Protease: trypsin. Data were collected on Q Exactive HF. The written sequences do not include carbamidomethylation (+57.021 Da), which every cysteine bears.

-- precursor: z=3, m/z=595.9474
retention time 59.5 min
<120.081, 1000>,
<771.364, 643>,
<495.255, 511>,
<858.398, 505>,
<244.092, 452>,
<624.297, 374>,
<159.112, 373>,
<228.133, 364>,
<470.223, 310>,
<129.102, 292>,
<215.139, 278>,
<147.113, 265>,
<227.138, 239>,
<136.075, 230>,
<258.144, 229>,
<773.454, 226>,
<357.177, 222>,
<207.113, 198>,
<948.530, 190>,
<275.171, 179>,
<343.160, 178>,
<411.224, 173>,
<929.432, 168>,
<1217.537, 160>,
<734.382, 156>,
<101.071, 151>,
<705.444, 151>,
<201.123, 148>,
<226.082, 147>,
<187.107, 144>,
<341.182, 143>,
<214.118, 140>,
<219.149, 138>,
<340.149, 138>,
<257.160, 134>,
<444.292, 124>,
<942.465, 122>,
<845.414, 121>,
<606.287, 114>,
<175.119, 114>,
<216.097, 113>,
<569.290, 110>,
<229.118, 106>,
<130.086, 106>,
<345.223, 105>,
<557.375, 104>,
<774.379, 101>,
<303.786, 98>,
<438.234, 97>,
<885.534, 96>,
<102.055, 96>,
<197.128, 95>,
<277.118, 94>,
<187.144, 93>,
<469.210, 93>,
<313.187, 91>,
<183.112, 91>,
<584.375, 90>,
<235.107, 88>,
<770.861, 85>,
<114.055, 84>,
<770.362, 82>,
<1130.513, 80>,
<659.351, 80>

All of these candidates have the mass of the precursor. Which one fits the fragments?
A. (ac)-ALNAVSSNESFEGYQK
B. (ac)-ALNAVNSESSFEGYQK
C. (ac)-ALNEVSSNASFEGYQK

(ac)-ALNEVSSNASFEGYQK, choice C.

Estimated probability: 99%
Assigned peaks:
- 147.113: y1
- 275.171: y2
- 438.234: y3
- 495.255: y4
- 624.297: y5
- 771.364: y6
- 858.398: y7
- 929.432: y8
- 1130.513: y10
- 1217.537: y11
- 114.055: b1
- 227.138: b2
- 341.182: b3
- 470.223: b4
- 569.290: b5
- 129.102: y1-H2O
- 130.086: y1-NH3
- 257.160: y2-H2O
- 258.144: y2-NH3
- 606.287: y5-H2O
- 313.187: a3
- 159.112: int. VS-CO
- 187.107: int. VS
- 201.123: int. EV-CO
- 207.113: int. SF-CO
- 216.097: int. NE-CO
- 226.082: int. NE-H2O
- 228.133: int. LN
- 229.118: int. EV
- 235.107: int. SF
- 244.092: int. NE
- 277.118: int. FE
- 343.160: int. NEV
- 357.177: int. LNE
- 101.071: Imm-Q
- 102.055: Imm-E
- 120.081: Imm-F
- 136.075: Imm-Y